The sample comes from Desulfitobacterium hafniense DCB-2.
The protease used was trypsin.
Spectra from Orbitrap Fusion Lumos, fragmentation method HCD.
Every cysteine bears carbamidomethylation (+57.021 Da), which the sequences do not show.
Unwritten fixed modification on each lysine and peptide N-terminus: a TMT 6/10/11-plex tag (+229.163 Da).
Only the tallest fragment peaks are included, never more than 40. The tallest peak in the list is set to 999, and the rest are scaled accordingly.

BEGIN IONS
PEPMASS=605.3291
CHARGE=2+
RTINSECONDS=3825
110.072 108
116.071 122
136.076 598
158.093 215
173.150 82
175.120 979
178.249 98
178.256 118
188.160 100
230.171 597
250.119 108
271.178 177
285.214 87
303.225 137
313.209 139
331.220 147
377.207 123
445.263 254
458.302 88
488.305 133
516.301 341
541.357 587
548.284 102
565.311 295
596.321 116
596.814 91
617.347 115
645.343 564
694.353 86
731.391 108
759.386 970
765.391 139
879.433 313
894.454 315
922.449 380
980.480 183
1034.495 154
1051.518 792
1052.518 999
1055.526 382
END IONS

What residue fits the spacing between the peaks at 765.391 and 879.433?
The gap is 114.042, which matches asparagine (N), residue mass 114.043.

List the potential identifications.
TNAENYLR, confident

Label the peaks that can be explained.
m/z 175.120: y1
m/z 759.386: b5
m/z 136.076: immonium Y
m/z 230.171: intact tag
m/z 645.343: b4
m/z 922.449: b6
m/z 516.301: b3
m/z 894.454: a6
m/z 879.433: y7
m/z 565.311: y4
m/z 445.263: b2
m/z 158.093: y1-NH3
m/z 271.178: y2-NH3
m/z 331.220: b1
m/z 765.391: y6
m/z 303.225: a1
m/z 488.305: a3
m/z 596.321: prec-H2O²⁺
m/z 617.347: a4
m/z 731.391: a5
m/z 548.284: y4-NH3
m/z 596.814: prec-NH3²⁺
m/z 694.353: y5